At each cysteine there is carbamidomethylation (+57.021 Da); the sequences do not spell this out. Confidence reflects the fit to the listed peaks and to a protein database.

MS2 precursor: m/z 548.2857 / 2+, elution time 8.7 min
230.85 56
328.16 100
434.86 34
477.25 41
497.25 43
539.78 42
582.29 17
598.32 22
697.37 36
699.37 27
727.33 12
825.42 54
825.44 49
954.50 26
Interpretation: AAGAGAVTAHNR
ID confidence: very likely
Error: -1.1 ppm
Explained intensity: 55%
Cleavages seen: 5 of 11
Protein: Uncharacterized protein (CC_2121, Q9A6H3)
Protein positions: 60-71
Species: Caulobacter vibrioides
Measured neutral mass: 1094.557 Da
Marked peaks:
| m/z | ion |
|---|---|
| 497.25 | y4+ |
| 697.37 | y6+ |
| 825.44 | y8+ |
| 477.25 | y10++ |
| 328.16 | b5+ |
| 539.78 | parent-NH3++ |

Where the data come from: The biological material was derived from Caulobacter vibrioides NA1000. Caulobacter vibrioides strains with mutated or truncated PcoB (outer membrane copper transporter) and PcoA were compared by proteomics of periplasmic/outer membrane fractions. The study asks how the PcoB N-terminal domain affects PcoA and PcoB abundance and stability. Recorded for this sample: strain: NA1000; medium: PYE. The protease used was trypsin. Analysis was carried out on timsTOF Pro.